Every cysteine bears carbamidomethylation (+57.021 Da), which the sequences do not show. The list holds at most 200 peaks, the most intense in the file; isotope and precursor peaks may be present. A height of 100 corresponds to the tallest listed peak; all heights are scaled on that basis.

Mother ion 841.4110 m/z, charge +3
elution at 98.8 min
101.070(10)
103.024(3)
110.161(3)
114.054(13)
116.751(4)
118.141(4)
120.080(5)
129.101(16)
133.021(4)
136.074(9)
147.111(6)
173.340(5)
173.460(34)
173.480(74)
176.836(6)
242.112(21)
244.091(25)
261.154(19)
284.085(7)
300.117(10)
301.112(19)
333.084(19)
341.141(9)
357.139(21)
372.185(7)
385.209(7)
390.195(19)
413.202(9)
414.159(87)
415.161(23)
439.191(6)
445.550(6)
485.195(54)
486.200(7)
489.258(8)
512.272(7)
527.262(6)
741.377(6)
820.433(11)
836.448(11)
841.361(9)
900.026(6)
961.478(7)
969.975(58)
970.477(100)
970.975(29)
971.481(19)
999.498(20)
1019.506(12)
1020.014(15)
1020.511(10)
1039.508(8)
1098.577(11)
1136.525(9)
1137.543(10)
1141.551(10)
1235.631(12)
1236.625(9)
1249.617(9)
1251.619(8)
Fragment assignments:
147.111 → y(1)
261.154 → y(2)
390.195 → y(3)
489.258 → y(4)
836.448 → y(7)
999.498 → y(8)
1098.577 → y(9)
1235.631 → y(10)
969.975 → y(16)++
1019.506 → y(17)++
114.054 → b(1)
242.112 → b(2)
357.139 → b(3)
414.159 → b(4)
485.195 → b(5)
129.101 → y(1)-H2O
372.185 → y(3)-H2O
244.091 → int(QD)
300.117 → int(PSD)
301.112 → int(QDG)
413.202 → int(PSDL)
101.070 → immonium Q
120.080 → immonium F
136.074 → immonium Y
415.161 → b(4) 13C
486.200 → b(5) 13C
970.477 → y(16)++ 13C
970.975 → y(16)++ 13C2
971.481 → y(16)++ 13C3
1020.014 → y(17)++ 13C
1020.511 → y(17)++ 13C2
1236.625 → y(10) 13C
Candidate peptides:
#1 [+42.0106]-AQDGAVPSDLYQHVYSFLVENK (high, 99%)
Chemical formula: C114H168N28O37
Calculated mass: 2521.2125 Da
Precursor mass error: -0.5 ppm
Matched intensity: 70%
Protein match: Nucleolar and coiled-body phosphoprotein 1 (H4Q32_008877, A0ABQ8M3R0)
Residues: 2-23
Observed mass: 2521.211 Da

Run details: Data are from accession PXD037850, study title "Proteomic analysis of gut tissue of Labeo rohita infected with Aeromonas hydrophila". Species: Labeo rohita. Sample details: material: intestine tissue; treatment: vehicle (PBS injection); time: 48 hours post infection. Peptides were generated by digestion with trypsin. Run on Orbitrap Fusion, fragmented with HCD.